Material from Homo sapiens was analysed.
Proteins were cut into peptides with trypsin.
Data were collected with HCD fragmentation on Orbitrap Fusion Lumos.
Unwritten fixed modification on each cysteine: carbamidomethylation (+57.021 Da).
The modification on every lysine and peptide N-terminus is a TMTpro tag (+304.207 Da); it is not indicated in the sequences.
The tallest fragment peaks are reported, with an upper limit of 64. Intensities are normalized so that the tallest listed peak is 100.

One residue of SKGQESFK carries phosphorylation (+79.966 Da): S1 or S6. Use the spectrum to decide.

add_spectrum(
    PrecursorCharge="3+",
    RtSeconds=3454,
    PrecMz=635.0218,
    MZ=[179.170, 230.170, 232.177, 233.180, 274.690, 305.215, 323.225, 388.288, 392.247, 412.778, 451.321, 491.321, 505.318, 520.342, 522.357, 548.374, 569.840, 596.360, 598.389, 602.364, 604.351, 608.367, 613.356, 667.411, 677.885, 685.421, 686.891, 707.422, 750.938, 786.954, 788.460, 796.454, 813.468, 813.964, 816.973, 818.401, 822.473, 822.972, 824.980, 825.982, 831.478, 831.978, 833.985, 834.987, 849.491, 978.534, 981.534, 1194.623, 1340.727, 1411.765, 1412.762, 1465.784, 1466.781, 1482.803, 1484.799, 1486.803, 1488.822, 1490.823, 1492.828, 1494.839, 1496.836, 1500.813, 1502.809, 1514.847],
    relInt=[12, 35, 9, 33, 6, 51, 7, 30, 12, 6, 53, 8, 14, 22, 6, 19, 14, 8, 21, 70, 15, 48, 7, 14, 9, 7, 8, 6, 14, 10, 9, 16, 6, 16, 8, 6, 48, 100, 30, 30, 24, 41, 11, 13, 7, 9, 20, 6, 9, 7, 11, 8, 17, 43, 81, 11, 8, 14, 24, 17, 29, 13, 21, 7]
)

The modification is on S6: SKGQES[Phospho]FK. A modification at S6 accounts for b1 at 392.247, b4 2+ at 505.318 and b5 2+ at 569.840, whereas one at S1 does not.

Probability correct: 99%
Labelled peaks:
mz,ion
451.32,y1
598.39,y2
392.25,b1
412.78,b2 2+
505.32,b4 2+
569.84,b5 2+
667.41,y3-H3PO4
796.45,y4-H3PO4
981.53,y6-H3PO4
707.42,y7-H3PO4 2+
604.35,b6-H3PO4 2+
677.89,b7-H3PO4 2+
602.36,precursor-H3PO4 3+
305.22,tag ion